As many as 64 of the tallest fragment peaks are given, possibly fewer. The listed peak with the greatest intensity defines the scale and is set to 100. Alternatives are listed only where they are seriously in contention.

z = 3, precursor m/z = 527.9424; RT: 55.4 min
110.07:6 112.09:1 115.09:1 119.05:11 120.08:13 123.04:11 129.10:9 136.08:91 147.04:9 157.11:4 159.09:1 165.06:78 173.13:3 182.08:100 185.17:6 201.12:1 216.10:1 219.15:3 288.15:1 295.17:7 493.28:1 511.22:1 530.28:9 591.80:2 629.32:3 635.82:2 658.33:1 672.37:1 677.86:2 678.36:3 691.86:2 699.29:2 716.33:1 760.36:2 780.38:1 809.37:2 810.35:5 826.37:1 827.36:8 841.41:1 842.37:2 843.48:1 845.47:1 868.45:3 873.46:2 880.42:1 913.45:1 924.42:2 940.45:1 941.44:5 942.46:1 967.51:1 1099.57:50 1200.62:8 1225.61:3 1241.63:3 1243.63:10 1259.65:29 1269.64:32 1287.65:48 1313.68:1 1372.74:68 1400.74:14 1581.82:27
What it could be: {"RMIEQRAVDTSLY": "almost certain, 99%"}
Modified residues: none
Precursor error: +4.6 ppm
Protein: Lysophosphatidic acid phosphatase type 6 (ACP6, Q9NPH0)
Location: 275-287
Measured neutral mass: 1580.805 Da
Residues the ladder does not order: R1-M2, I3-E4, R6-D9
Peak assignments: 112.09 imm(R-NH3), 136.08 imm(Y), 173.13 int(SL-CO), 182.08 y1, 201.12 int(SL), 288.15 b2, 295.17 y2, 530.28 b4, 591.80 b10-H2O^2+, 635.82 b11-NH3^2+, 658.33 b5, 691.86 b12-H2O^2+, 868.45 b7-NH3, 967.51 b8-NH3, 1099.57 b9, 1200.62 b10, 1259.65 a11, 1269.64 b11-H2O, 1287.65 b11, 1372.74 a12, 1400.74 b12, 1581.82 p

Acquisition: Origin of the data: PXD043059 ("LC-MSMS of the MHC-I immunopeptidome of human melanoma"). The specimen is from Homo sapiens. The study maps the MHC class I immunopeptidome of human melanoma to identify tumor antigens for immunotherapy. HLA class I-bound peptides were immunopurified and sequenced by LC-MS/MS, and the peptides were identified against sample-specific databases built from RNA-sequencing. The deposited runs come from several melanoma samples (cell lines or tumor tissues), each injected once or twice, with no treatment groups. Recorded for this sample: extract: MHC class I immunoprecipitated peptides. No protease was added before measurement. Measurements were performed with orbitrap as the instrument.